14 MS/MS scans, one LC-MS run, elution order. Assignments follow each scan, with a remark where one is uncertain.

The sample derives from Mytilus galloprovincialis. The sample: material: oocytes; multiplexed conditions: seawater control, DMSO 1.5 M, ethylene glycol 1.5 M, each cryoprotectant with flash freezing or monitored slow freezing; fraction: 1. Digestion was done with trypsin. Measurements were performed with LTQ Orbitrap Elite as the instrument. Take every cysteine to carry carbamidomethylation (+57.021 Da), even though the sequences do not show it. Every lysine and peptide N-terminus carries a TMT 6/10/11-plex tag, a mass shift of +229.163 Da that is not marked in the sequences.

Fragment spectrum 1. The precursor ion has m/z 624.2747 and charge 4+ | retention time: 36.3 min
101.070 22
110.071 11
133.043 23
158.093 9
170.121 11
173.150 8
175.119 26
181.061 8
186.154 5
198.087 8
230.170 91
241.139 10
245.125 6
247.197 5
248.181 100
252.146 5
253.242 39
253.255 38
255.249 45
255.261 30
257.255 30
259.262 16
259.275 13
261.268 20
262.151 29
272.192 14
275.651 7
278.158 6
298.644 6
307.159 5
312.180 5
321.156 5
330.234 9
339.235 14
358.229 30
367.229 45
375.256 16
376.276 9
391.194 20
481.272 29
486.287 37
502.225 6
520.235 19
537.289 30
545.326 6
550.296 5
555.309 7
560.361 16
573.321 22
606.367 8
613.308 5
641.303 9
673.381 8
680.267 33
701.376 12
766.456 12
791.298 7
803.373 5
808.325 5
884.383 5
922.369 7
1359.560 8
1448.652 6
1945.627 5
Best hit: HNRNQNDDSDQDGFTASTSR
Estimated confidence: toss-up, 40%
Other possibilities: nothing close
Peak identities: {"y1": 175.119, "y2": 262.151, "y15 2+": 808.325, "b1": 367.229, "b2": 481.272, "b2 2+": 241.139, "y1-NH3": 158.093, "y2-NH3": 245.125, "a1": 339.235, "imm Q": 101.070, "imm H": 110.071, "intact tag": 230.170}

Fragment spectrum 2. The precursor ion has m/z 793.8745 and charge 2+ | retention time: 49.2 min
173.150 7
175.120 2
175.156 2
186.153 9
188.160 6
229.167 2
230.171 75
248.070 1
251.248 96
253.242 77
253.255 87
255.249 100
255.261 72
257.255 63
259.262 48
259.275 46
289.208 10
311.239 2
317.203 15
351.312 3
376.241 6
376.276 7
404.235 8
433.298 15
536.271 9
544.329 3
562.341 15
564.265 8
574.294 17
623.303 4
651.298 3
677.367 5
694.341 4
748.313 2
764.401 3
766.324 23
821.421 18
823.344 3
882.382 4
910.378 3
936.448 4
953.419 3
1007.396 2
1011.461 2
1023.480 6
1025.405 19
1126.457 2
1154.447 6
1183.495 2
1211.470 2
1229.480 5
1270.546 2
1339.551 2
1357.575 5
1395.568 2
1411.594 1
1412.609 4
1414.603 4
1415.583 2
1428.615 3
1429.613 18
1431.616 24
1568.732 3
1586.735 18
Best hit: SSCSDGSDEGK
Estimated confidence: near certain, 99%
Other possibilities: nothing close
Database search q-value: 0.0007
Peak identities: {"y1": 376.276, "y2": 433.298, "y3": 562.341, "y4": 677.367, "y5": 764.401, "y6": 821.421, "y7": 936.448, "y8": 1023.480, "y10": 1270.546, "b1": 317.203, "b2": 404.235, "b3": 564.265, "b4": 651.298, "b5": 766.324, "b6": 823.344, "b7": 910.378, "b8": 1025.405, "b9": 1154.447, "b10": 1211.470, "y3-H2O": 544.329, "b5-H2O": 748.313, "b8-H2O": 1007.396, "a1": 289.208, "a2": 376.241, "a3": 536.271, "a4": 623.303, "a7": 882.382, "a9": 1126.457, "precursor": 1586.735, "intact tag": 230.171}

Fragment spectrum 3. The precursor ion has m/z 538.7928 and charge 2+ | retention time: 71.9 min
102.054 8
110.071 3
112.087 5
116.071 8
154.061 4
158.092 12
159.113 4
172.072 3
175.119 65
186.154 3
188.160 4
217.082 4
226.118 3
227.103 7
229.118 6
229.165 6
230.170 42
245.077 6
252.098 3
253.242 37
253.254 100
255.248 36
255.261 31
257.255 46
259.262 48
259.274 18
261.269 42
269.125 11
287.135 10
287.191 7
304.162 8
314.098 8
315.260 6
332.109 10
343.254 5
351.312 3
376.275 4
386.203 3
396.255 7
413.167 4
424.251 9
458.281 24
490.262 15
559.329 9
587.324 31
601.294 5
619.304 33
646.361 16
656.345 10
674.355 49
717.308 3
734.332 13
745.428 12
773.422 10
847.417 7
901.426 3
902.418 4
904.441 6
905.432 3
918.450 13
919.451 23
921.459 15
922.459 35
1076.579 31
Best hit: LDESVER
Estimated confidence: very likely, 90%
Other possibilities: nothing close
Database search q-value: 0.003
Peak identities: {"y1": 175.119, "y2": 304.162, "y4": 490.262, "y5": 619.304, "y6": 734.332, "b1": 343.254, "b2": 458.281, "b3": 587.324, "b4": 674.355, "b5": 773.422, "y1-NH3": 158.092, "y2-NH3": 287.135, "y3-NH3": 386.203, "y5-H2O": 601.294, "y6-NH3": 717.308, "b4-H2O": 656.345, "a1": 315.260, "a3": 559.329, "a4": 646.361, "a5": 745.428, "precursor": 1076.579, "internal DES-H2O": 314.098, "internal DES": 332.109, "imm E": 102.054, "imm R-NH3": 112.087, "intact tag": 230.170}

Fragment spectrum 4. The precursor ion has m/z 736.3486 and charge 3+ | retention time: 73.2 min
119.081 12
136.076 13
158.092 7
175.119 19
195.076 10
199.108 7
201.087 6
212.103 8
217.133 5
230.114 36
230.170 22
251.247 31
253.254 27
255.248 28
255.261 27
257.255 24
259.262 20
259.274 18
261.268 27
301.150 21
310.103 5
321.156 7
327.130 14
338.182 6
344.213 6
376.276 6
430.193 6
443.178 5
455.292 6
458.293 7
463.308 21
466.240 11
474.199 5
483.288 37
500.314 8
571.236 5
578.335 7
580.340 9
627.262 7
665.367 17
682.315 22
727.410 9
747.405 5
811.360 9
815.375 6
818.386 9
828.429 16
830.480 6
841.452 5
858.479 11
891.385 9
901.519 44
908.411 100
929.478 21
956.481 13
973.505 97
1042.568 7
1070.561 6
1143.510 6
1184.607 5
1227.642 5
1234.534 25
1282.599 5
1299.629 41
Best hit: NRPFNDPNDPESEQYR
Estimated confidence: near certain, 99%
Other possibilities: nothing close
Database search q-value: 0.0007
Peak identities: {"y1": 175.119, "y2": 338.182, "y3": 466.240, "y5": 682.315, "y6": 811.360, "y7": 908.411, "y10": 1234.534, "b1": 344.213, "b2": 500.314, "b5": 858.479, "b6": 973.505, "b7": 1070.561, "b8": 1184.607, "b9": 1299.629, "y1-NH3": 158.092, "y2-NH3": 321.156, "y7-NH3": 891.385, "b2-NH3": 483.288, "b3-NH3": 580.340, "b4-NH3": 727.410, "b5-NH3": 841.452, "b6-NH3": 956.481, "b9-NH3": 1282.599, "a5": 830.480, "a7": 1042.568, "internal PN": 212.103, "internal NDP": 327.130, "internal PESE": 443.178, "internal PFND": 474.199, "internal PESEQ": 571.236, "imm Y": 136.076, "intact tag": 230.170}

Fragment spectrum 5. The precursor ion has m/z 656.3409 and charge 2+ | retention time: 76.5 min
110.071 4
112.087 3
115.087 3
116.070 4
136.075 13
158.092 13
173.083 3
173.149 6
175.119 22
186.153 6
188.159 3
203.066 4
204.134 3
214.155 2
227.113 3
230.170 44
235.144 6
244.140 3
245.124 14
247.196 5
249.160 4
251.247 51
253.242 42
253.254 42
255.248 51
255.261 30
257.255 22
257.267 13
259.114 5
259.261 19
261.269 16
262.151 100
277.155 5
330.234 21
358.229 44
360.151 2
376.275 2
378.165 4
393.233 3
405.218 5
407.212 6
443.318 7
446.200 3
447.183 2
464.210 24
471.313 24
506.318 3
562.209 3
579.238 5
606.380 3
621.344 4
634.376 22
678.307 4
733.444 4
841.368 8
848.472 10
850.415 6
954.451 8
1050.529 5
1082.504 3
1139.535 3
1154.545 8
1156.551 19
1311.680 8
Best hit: QIYVDSDSR
Estimated confidence: near certain, 99%
Other possibilities: nothing close
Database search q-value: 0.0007
Peak identities: {"y1": 175.119, "y2": 262.151, "y4": 464.210, "y5": 579.238, "y6": 678.307, "y7": 841.368, "y8": 954.451, "b1": 358.229, "b2": 471.313, "b3": 634.376, "b4": 733.444, "b5": 848.472, "b7": 1050.529, "y1-NH3": 158.092, "y2-H2O": 244.140, "y2-NH3": 245.124, "y3-NH3": 360.151, "y4-H2O": 446.200, "y4-NH3": 447.183, "y5-NH3": 562.209, "a1": 330.234, "a2": 443.318, "a3": 606.380, "precursor": 1311.680, "internal DS": 203.066, "internal IY-CO": 249.160, "internal IY": 277.155, "internal YVD": 378.165, "imm R-NH3": 112.087, "imm Y": 136.075, "intact tag": 230.170}

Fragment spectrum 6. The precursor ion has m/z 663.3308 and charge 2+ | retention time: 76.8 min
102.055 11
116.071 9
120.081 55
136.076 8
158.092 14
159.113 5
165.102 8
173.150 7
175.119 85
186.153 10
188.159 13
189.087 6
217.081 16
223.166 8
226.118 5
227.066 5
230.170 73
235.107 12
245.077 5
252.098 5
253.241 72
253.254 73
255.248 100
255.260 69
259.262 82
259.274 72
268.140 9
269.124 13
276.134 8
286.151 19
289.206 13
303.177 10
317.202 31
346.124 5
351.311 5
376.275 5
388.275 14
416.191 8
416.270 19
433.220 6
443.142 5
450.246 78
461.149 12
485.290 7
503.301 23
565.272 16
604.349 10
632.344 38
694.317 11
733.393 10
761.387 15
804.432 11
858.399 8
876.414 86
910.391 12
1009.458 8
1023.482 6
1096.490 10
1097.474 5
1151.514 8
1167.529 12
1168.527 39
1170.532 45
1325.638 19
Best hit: SVSEEDFQR
Estimated confidence: near certain, 99%
Other possibilities: nothing close
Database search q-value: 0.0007
Peak identities: {"y1": 175.119, "y2": 303.177, "y3": 450.246, "y4": 565.272, "y5": 694.317, "y7": 910.391, "y8": 1009.458, "b1": 317.202, "b2": 416.270, "b3": 503.301, "b4": 632.344, "b5": 761.387, "b6": 876.414, "b7": 1023.482, "y1-NH3": 158.092, "y2-NH3": 286.151, "y3-NH3": 433.220, "b3-H2O": 485.290, "b6-H2O": 858.399, "a1": 289.206, "a2": 388.275, "a4": 604.349, "a5": 733.393, "internal SEE": 346.124, "internal SEED": 461.149, "imm E": 102.055, "imm F": 120.081, "intact tag": 230.170}

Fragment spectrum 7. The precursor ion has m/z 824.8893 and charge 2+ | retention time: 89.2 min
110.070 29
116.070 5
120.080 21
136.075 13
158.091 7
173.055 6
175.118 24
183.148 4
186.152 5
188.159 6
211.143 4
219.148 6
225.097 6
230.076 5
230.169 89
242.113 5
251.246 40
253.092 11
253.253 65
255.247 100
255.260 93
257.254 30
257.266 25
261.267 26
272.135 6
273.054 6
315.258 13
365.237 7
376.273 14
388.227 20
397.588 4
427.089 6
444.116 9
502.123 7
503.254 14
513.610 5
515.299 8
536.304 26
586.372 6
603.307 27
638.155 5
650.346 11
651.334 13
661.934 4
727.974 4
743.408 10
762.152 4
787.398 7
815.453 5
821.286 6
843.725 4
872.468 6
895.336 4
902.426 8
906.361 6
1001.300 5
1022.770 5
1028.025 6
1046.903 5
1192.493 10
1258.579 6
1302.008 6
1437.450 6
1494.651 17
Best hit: LDGVEAGCDDNVR
Estimated confidence: very likely, 90%
Other possibilities: nothing close
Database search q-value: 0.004
Peak identities: {"y1": 175.118, "y3": 388.227, "y4": 503.254, "y8": 906.361, "b3": 515.299, "b5": 743.408, "y1-NH3": 158.091, "a1": 315.258, "intact tag": 230.169}

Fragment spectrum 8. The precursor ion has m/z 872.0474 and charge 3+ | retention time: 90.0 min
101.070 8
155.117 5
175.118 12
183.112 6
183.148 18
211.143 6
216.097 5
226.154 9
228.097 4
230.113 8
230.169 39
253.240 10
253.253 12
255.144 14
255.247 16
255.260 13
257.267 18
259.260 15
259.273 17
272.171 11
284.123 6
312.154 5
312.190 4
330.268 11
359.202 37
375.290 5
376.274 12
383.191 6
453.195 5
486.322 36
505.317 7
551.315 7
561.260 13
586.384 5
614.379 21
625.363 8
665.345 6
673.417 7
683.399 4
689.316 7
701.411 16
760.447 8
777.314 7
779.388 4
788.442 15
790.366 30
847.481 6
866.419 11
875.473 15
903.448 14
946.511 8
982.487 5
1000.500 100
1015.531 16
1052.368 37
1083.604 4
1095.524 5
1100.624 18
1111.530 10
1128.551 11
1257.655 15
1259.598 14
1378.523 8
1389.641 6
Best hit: unknown

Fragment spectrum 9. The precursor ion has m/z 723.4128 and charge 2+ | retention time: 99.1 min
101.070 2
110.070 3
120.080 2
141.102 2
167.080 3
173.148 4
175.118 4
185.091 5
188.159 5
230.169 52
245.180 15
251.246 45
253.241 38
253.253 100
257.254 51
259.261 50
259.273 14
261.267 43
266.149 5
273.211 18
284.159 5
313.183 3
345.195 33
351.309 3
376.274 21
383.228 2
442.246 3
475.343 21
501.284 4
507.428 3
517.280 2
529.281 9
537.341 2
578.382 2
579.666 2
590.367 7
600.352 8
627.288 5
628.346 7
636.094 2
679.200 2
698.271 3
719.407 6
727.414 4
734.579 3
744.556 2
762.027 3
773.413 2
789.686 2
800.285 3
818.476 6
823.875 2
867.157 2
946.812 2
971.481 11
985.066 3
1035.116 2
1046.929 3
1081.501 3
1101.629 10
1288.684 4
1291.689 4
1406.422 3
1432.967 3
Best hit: DPSVVEDVK
Estimated confidence: near certain, 99%
Other possibilities: nothing close
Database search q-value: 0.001
Peak identities: {"y1": 376.274, "y2": 475.343, "y3": 590.367, "y4": 719.407, "y5": 818.476, "y8": 1101.629, "b1": 345.195, "b2": 442.246, "b3": 529.281, "b4": 628.346, "b5": 727.414, "b7": 971.481, "a3": 501.284, "a4": 600.352, "internal PSV-H2O": 266.149, "internal PSV": 284.159, "internal PSVV": 383.228, "intact tag": 230.169}

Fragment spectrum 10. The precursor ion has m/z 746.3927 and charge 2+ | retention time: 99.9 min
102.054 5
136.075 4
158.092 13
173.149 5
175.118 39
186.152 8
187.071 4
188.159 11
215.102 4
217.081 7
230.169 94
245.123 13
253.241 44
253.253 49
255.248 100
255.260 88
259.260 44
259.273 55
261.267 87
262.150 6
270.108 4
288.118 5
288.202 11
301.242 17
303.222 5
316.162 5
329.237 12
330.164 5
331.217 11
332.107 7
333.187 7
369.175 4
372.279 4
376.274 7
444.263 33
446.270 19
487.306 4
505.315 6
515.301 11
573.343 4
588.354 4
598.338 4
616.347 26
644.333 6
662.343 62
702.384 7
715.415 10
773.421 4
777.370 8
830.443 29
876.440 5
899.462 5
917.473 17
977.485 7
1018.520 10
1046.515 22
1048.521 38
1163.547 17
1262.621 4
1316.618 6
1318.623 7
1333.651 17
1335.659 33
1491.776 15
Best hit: VDATVDSELASR
Estimated confidence: near certain, 99%
Other possibilities: nothing close
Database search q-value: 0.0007
Peak identities: {"y1": 175.118, "y2": 262.150, "y3": 333.187, "y4": 446.270, "y6": 662.343, "y7": 777.370, "y8": 876.440, "y9": 977.485, "y10": 1048.521, "y11": 1163.547, "b1": 329.237, "b2": 444.263, "b3": 515.301, "b4": 616.347, "b5": 715.415, "b6": 830.443, "b7": 917.473, "b8": 1046.515, "y1-NH3": 158.092, "y2-NH3": 245.123, "y3-NH3": 316.162, "y6-H2O": 644.333, "b4-H2O": 598.338, "b7-H2O": 899.462, "a1": 301.242, "a3": 487.306, "a4": 588.354, "a8": 1018.520, "precursor": 1491.776, "internal DAT-H2O": 270.108, "internal DAT": 288.118, "internal SEL": 330.164, "internal DSE": 332.107, "imm E": 102.054, "intact tag": 230.169}

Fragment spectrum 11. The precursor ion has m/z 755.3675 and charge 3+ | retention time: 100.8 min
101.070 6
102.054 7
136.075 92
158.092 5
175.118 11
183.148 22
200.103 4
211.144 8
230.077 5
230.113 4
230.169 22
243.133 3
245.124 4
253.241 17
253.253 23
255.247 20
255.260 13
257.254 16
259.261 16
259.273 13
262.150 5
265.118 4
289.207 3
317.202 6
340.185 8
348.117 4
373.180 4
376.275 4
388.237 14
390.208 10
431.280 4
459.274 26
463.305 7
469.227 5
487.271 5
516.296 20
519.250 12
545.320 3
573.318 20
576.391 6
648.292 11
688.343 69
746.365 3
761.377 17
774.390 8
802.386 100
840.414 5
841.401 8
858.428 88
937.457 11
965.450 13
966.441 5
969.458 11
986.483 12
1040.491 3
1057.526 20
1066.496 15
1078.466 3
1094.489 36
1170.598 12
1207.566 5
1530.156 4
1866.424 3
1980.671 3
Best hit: SAAGGDNYELAQPIEEQSR
Estimated confidence: near certain, 99%
Other possibilities: nothing close
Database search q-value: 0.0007
Peak identities: {"y1": 175.118, "y2": 262.150, "y3": 390.208, "y4": 519.250, "y5": 648.292, "y6": 761.377, "y7": 858.428, "y8": 986.483, "y9": 1057.526, "y10": 1170.598, "b1": 317.202, "b2": 388.237, "b3": 459.274, "b4": 516.296, "b5": 573.318, "b6": 688.343, "b7": 802.386, "b8": 965.450, "b9": 1094.489, "b10": 1207.566, "y1-NH3": 158.092, "y2-NH3": 245.124, "y3-NH3": 373.180, "y7-H2O": 840.414, "y7-NH3": 841.401, "y8-NH3": 969.458, "y9-NH3": 1040.491, "a1": 289.207, "a3": 431.280, "a5": 545.320, "a7": 774.390, "a8": 937.457, "a9": 1066.496, "internal PI-CO": 183.148, "internal AQ": 200.103, "internal PI": 211.144, "internal DN": 230.077, "internal EL": 243.133, "internal PIE": 340.185, "internal PIEE": 469.227, "imm Q": 101.070, "imm E": 102.054, "imm Y": 136.075, "intact tag": 230.169}

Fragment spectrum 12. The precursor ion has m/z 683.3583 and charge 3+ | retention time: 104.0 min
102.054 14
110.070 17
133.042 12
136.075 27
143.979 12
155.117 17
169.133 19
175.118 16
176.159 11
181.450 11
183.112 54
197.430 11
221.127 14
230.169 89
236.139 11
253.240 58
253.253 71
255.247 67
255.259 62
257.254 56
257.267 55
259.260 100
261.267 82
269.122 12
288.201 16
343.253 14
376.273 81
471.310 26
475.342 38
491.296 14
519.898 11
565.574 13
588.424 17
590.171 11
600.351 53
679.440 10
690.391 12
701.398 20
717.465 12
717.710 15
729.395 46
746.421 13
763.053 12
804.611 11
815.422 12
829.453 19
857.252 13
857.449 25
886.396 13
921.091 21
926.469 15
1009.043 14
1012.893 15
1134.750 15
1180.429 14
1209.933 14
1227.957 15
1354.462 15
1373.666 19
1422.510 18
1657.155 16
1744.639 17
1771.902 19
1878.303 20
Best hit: LQEEQCANEELVK
Estimated confidence: near certain, 99%
Other possibilities: nothing close
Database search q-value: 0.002
Peak identities: {"y1": 376.273, "y2": 475.342, "y3": 588.424, "y4": 717.465, "b1": 343.253, "b2": 471.310, "b3": 600.351, "b4": 729.395, "b5": 857.449, "a4": 701.398, "a5": 829.453, "imm E": 102.054, "imm C(cam)": 133.042, "intact tag": 230.169}

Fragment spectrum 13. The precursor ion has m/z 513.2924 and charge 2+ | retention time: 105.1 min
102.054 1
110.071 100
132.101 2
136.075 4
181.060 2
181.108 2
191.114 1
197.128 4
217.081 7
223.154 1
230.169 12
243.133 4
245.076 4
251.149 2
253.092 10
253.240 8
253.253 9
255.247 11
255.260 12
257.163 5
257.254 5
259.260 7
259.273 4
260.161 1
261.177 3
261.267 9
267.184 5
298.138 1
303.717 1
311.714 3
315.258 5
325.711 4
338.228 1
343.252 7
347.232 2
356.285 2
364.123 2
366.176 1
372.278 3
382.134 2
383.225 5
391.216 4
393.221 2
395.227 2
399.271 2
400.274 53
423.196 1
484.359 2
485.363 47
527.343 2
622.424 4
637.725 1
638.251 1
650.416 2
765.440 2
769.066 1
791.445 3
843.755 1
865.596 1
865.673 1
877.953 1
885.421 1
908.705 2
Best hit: LGLHDEL
Estimated confidence: long shot, 35%
Other possibilities: nothing close
Peak identities: {"y1": 132.101, "b1": 343.252, "b2": 400.274, "b4": 650.416, "b4 2+": 325.711, "b5": 765.440, "b5 2+": 383.225, "y2-H2O": 243.133, "a1": 315.258, "a2": 372.278, "a3": 485.363, "a4": 622.424, "internal DE-CO": 217.081, "internal LH-CO": 223.154, "internal DE": 245.076, "internal LH": 251.149, "internal HD": 253.092, "internal HDE-H2O": 364.123, "internal LHD": 366.176, "internal HDE": 382.134, "internal GLHD": 423.196, "imm E": 102.054, "imm H": 110.071, "intact tag": 230.169}

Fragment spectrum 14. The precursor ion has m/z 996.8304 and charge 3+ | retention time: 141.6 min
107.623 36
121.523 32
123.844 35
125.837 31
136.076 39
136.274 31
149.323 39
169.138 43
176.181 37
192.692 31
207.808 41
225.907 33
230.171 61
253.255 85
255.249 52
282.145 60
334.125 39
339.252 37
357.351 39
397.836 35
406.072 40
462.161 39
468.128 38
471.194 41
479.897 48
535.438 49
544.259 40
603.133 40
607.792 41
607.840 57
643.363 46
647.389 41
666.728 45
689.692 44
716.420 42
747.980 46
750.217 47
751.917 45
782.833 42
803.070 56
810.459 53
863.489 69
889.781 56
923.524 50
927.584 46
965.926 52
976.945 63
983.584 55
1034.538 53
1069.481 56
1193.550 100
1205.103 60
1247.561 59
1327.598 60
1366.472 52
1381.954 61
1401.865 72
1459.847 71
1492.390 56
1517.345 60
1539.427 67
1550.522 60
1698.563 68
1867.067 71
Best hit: DNIAYGSQDPTTVTDEEIYEAAK
Estimated confidence: toss-up, 60%
Other possibilities: nothing close
Peak identities: {"y4": 647.389, "y5": 810.459, "y6": 923.524, "b4": 643.363, "b9": 1193.550, "imm Y": 136.076, "intact tag": 230.171}